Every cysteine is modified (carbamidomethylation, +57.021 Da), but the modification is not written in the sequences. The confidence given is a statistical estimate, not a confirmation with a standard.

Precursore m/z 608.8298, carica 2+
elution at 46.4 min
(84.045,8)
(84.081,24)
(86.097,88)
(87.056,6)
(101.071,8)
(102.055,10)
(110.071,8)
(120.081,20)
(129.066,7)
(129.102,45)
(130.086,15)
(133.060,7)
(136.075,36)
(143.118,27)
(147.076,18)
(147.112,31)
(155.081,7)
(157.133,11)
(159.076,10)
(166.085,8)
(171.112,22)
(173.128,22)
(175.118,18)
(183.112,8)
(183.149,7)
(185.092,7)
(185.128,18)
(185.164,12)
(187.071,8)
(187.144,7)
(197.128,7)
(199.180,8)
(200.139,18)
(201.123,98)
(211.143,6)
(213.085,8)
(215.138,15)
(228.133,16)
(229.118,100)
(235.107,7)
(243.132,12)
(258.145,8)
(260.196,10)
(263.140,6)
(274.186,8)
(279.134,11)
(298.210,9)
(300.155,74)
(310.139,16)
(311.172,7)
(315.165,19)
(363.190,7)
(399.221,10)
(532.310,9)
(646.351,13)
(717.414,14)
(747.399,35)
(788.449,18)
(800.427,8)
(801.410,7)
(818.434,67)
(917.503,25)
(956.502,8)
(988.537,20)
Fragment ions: y(1) (147.112); y(2) (260.196); y(5) (532.310); y(6) (646.351); y(7) (747.399); y(8) (818.434); y(9) (917.503); y(10) (988.537); b(2) (229.118); b(3) (300.155); b(4) (399.221); y(1)-H2O (129.102); y(1)-NH3 (130.086); y(6)-NH3++ (315.165); y(8)-H2O (800.427); y(8)-NH3 (801.410); a(2) (201.123); int. AV-CO (143.118); int. LA-CO (157.133); int. AV (171.112); int. LA (185.128); imm(Q-NH3) (84.045); imm(K-NH3) (84.081); imm(L/I) (86.097); imm(N) (87.056); imm(Q) (101.071)
Potential peptides:
  DLAVATNSGQIK (confidence 99%)
Chemical formula: C51H89N15O19
Calculated mass: 1215.6459 Da
Error: -0.7 ppm
Bond coverage: 8 of 11
Stretches of unproven order: D1-L2, S8-Q10

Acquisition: Digestion: trypsin. Tandem mass spectra were obtained on Q Exactive Plus by means of HCD fragmentation.